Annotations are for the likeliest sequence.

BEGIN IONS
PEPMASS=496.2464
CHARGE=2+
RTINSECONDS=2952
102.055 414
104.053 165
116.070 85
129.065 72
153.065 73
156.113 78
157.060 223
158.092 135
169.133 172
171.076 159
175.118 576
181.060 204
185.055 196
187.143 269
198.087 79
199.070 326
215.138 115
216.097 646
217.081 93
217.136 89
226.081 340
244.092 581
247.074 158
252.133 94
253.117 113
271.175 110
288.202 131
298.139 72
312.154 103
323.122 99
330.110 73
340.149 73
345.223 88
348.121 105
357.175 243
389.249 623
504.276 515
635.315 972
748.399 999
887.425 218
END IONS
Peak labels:
175.118,y1 +R
288.202,y2 +I
389.249,y3 +T
504.276,y4 +D
635.315,y5 +M
748.399,y6 +L
244.092,b2 +NE
357.175,b3 +L
158.092,y1-NH3
271.175,y2-NH3
226.081,b2-H2O
340.149,b3-NH3
216.097,a2
187.143,int TI-CO
199.070,int DT-H2O
215.138,int TI
217.081,int DT
247.074,int MD
330.110,int MDT-H2O
348.121,int MDT
102.055,imm(E)
104.053,imm(M)
Possible peptides:
  NELMDTIR, 99%
Formula: C40H70N12O15S
Calculated mass: 990.4804 Da
Precursor mass error: -2.2 ppm
Measured neutral mass: 990.478 Da
Order taken from the database: N1-E2

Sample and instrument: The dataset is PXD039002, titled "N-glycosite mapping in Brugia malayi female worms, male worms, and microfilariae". Organism: Brugia malayi. Sample conditions: material: microfilariae; time: microfilariae; treatment: PNGase F deglycosylation in 18O water; extract: total tryptic peptides (no enrichment). Proteins were cut into peptides with trypsin. MS/MS on Q Exactive, fragmentation by HCD.